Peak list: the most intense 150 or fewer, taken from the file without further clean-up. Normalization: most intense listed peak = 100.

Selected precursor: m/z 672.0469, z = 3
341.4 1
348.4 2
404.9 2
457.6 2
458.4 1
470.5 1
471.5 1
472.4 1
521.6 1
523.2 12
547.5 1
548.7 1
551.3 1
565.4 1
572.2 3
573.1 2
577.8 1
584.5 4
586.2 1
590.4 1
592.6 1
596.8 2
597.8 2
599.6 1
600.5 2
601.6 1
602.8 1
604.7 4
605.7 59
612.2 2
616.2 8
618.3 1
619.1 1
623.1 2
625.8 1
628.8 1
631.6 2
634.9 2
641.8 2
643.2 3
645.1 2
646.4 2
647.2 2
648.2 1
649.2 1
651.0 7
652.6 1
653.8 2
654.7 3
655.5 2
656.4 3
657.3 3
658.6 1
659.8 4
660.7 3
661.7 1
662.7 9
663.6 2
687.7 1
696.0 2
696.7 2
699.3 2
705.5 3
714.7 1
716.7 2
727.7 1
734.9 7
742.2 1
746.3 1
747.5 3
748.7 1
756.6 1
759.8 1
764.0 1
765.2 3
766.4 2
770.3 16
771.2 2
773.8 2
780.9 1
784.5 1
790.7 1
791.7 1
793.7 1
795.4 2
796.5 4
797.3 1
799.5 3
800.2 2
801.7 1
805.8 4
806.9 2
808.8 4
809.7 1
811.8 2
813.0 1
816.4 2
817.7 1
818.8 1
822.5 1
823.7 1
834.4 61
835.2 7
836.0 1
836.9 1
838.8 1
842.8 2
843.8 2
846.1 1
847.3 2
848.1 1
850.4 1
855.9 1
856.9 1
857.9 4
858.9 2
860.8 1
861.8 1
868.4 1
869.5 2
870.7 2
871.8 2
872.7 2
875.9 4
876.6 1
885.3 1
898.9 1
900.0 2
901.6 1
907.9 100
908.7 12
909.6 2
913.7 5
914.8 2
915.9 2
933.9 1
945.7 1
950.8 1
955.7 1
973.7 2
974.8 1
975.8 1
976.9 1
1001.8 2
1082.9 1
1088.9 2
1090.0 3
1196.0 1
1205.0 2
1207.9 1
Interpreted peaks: 770.3 y15^2 | 834.4 y17^2 +GA | 907.9 y18^2 +M(ox) | 605.7 y18^3 | 799.5 y8-17
Leading candidate: SIM(ox)GAAAEIIKPVTLELGGK
Conf.: 99%
Could also be: none
Mods: oxidation on M3
Monoisotopic mass: 2013.1180 Da
Precursor mass error: +0.4 ppm
Explained intensity: 44%
Backbone bonds with an ion: 3 of 19
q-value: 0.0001
Precursor neutral mass: 2013.119 Da
Order not shown by the fragments: S1-I2, G4-A5, A6-K20

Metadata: This one is from Selaginella moellendorffii. Sample details: run type: fraction series; material: green tissue; extract: native protein extract, size exclusion chromatography; fraction: SEC fraction 26. Protein digestion was performed with trypsin. Instrument used: Orbitrap Fusion Lumos. Fragment tolerance: 0.5 m/z.